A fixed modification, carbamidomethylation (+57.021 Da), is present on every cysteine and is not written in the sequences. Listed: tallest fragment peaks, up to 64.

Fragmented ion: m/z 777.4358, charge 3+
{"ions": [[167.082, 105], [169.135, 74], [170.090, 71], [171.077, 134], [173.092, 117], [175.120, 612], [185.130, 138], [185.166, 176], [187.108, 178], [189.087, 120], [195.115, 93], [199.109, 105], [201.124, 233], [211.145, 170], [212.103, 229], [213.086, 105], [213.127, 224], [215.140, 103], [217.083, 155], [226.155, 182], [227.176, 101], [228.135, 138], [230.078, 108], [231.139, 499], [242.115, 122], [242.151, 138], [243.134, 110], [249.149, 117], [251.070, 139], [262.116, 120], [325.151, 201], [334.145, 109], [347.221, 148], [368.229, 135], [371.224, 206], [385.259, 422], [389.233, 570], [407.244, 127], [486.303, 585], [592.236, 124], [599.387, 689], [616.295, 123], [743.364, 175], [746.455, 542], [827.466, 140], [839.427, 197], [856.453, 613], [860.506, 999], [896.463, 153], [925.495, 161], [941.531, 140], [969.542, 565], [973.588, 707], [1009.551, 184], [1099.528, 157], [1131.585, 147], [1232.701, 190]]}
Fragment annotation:
- 175.120: y1
- 385.259: y3
- 486.303: y4
- 599.387: y5
- 746.455: y6
- 860.506: y7
- 973.588: y8
- 1232.701: y11
- 743.364: b7
- 856.453: b8
- 969.542: b9
- 368.229: y3-NH3
- 839.427: b8-NH3
- 171.077: int TS-H2O
- 173.092: int TA
- 185.130: int AL
- 189.087: int TS
- 199.109: int TP
- 211.145: int PL
- 215.140: int LT
- 227.176: int LI
- 228.135: int LN
- 242.151: int IQ
- 243.134: int EL
- 262.116: int NF
ID: IGTADRELIQTSALNFLTPLR as its M+1 isotope 90%
PTMs: none
Calculated monoisotopic mass: 2328.2801 Da
Explained intensity: 59%
Bond coverage: 11 of 20
Species: Homo sapiens
Order not fixed by the main ion series: I1-E7, T11-A13, P19-L20

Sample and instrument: The sample analysed here came from Homo sapiens. Sample details: material: colon mucosa biopsy; clinical group: rheumatoid arthritis, gastrointestinal healthy; method: label-free LC-MS/MS, Q Exactive Plus, positive DDA. Protein digestion was performed with trypsin. Fragmentation method: HCD.